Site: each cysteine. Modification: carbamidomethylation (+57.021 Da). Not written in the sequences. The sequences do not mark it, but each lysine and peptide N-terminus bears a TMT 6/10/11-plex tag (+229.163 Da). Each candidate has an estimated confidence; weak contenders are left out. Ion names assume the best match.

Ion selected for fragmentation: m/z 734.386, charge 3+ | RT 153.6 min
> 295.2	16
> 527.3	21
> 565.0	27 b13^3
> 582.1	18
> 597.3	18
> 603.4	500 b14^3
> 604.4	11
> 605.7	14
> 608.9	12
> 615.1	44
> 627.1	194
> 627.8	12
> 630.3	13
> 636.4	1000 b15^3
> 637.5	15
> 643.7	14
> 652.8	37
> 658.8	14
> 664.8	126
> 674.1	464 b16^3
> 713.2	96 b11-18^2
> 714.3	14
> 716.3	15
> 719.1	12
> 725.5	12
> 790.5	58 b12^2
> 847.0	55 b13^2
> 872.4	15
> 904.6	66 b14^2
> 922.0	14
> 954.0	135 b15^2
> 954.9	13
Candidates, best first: {"ILEEGM[Oxidation]AARPEHIDVIY": "fairly high"}
PTMs: oxidation on M6; Theoretical neutral mass: 2200.1401 Da; Share of listed intensity explained: 78%; Bond coverage: 5 of 16; Observed mass: 2200.136 Da; Cleavage: one end was not made by the enzyme; Order not shown by the fragments: I1-H12

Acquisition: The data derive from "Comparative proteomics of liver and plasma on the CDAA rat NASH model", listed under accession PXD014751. Origin (species): Rattus norvegicus. Recorded for this sample: strain: Han Wistar (RjHan:WI); time: 12 weeks on diet; diet: CDAA and CSAA animals mixed in one TMT plex. The proteins underwent trypsin digestion. Instrument: Orbitrap Fusion Lumos, CID. Fragment tolerance: 0.5 m/z.